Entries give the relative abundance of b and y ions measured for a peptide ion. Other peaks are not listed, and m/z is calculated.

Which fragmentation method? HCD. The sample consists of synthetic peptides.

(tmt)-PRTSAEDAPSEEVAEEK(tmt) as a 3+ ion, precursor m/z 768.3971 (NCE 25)
[376.276,23] y1
[493.759,62] b7++
[505.318,31] y2
[529.277,23] b8++
[623.822,31] y9++
[634.361,46] y3
[685.841,23] b11++
[705.398,85] y4
[750.362,85] b12++
[799.897,100] b13++
[804.466,23] y5
[835.415,62] b14++
[899.936,31] b15++
[933.509,15] y6
[964.458,23] b16++
[986.510,8] b7
[1057.548,23] b8
[1317.674,15] y10

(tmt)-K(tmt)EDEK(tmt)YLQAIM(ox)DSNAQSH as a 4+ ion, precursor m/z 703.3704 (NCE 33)
[156.077,100] y1
[186.087,2] y3++
[243.109,56] y2
[294.218,3] b1++
[371.167,7] y3
[416.252,29] b3++
[442.204,7] y4
[453.175,2] y8++
[480.774,5] b4++
[494.292,14] b6+++
[531.987,26] b7+++
[556.247,3] y5
[574.673,70] b8+++
[587.428,2] b1
[598.352,91] b9+++
[636.047,48] b10+++
[643.279,11] y6
[659.403,7] b5++
[685.058,14] b11+++
[723.401,22] b12+++
[740.934,14] b6++
[752.411,9] b13+++
[758.306,8] y7
[790.426,9] b14+++
[797.476,15] b7++
[814.105,14] b15+++
[831.498,5] b3
[856.791,3] b16+++
[861.506,31] b8++
[885.802,4] b17+++
[897.024,31] b9++
[905.342,8] y8
[953.566,16] b10++

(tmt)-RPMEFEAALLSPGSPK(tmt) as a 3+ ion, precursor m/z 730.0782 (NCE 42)
[237.168,9] y2++
[280.684,1] y3++
[307.686,1] b3++
[357.721,7] y5++
[372.207,8] b4++
[376.276,60] y1
[386.271,14] b1
[445.741,6] b5++
[473.328,100] y2
[510.263,62] b6++
[545.781,76] b7++
[560.361,17] y3
[581.300,74] b8++
[614.365,2] b3
[617.382,35] y4
[637.842,12] b9++
[694.384,1] b10++
[714.435,48] y5
[743.407,8] b4
[801.467,18] y6
[890.476,3] b5
[914.551,3] y7
[1019.518,14] b6
[1090.555,13] b7
[1161.592,25] b8
[1274.677,8] b9